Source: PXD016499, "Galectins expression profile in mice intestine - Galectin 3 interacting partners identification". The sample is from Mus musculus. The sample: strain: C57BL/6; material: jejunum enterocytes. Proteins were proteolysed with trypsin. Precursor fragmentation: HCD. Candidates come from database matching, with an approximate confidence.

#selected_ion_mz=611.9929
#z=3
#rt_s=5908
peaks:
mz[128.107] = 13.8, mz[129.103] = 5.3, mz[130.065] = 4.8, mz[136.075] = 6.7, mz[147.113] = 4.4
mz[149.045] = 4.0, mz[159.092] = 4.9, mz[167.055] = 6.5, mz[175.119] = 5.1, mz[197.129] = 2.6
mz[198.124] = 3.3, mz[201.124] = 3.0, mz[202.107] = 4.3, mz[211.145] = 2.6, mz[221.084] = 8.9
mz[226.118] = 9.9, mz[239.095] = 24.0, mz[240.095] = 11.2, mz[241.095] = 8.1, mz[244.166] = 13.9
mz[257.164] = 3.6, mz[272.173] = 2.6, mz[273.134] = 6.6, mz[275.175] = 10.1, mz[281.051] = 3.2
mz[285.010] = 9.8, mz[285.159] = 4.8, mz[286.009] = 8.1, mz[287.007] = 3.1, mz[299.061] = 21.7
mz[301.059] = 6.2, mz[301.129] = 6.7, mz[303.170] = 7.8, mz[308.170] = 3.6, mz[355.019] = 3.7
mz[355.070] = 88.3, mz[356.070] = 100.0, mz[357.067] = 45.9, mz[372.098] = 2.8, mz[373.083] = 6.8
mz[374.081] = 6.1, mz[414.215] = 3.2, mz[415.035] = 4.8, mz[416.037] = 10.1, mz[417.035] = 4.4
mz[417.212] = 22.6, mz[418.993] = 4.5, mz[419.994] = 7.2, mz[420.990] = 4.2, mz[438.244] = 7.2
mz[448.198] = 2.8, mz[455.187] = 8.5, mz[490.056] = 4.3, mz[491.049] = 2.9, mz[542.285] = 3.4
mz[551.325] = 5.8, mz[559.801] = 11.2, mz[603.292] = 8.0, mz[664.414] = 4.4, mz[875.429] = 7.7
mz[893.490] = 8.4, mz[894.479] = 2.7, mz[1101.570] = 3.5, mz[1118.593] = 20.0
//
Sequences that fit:
#1 (+42.01)-LFNWIPQNDLLGHPK (very likely)
Calculated mass: 1832.9574 Da
Mass error: -0.3 ppm
Backbone bonds with an ion: 10 of 14
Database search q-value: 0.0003
Protein match: UDP-glucuronosyltransferase 2A3 (Ugt2a3, Q8BWQ1)
Protein positions: 353-367
Organism: Mus musculus
Order taken from the database: L1-F2, P6-Q7, N8-D9, G12-H13
Fragment annotation: 417.212 (b3); 1118.593 (y10); 244.166 (y2); 128.107 (a1); 559.801 (y10 2+); 275.175 (a2); 455.187 (internal PQND); 893.490 (y8); 603.292 (b4); 303.170 (b2); 438.244 (y4); 551.325 (y5); 129.103 (y1-H2O); 159.092 (imm. W); 285.159 (b2-H2O); 664.414 (y6); 147.113 (y1); 308.170 (internal LGH); 1101.570 (y10-NH3); 414.215 (internal NWI); 448.198 (internal FNW)